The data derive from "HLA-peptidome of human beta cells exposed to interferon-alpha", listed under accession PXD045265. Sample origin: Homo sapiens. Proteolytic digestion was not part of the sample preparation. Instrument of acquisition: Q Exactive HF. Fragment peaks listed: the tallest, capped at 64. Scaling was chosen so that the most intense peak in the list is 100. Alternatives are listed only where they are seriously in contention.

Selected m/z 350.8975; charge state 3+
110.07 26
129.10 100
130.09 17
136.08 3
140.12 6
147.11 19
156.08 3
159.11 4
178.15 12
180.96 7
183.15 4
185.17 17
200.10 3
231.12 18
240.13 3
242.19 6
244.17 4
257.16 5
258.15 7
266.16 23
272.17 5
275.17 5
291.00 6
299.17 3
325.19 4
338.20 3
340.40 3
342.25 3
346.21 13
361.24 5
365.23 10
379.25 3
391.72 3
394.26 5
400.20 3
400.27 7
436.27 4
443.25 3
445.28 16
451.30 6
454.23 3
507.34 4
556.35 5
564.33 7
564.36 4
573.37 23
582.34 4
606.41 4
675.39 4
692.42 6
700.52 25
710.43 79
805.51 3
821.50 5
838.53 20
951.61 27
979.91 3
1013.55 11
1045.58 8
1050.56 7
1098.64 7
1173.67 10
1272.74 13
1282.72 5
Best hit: VLKHKVAQK, 99%
Modified residues: none | Elemental formula: C48H87N15O11 | Intensity explained: 66% | Bonds covered: 8 of 8 | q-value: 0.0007 | Protein match: Translocon-associated protein subunit gamma (SSR3, Q9UNL2) | Residues: 83-91 | Observed mass: 1049.671 Da
Identified fragments: 147.11 y1 +K, 275.17 y2 +Q, 346.21 y3 +A, 445.28 y4 +V, 573.37 y5 +K, 710.43 y6 +H, 838.53 y7 +K, 951.61 y8 +L, 606.41 b5, 129.10 y1-18, 130.09 y1-17, 257.16 y2-18, 258.15 y2-17, 556.35 y5-17, 821.50 y7-17, 185.17 a2, 200.10 int AQ, 242.19 int LK, 266.16 int KH, 299.17 int VAQ, 365.23 int HKV, 379.25 int LKH, 394.26 int KHK, 436.27 int HKVA, 507.34 int LKHK, 110.07 H immonium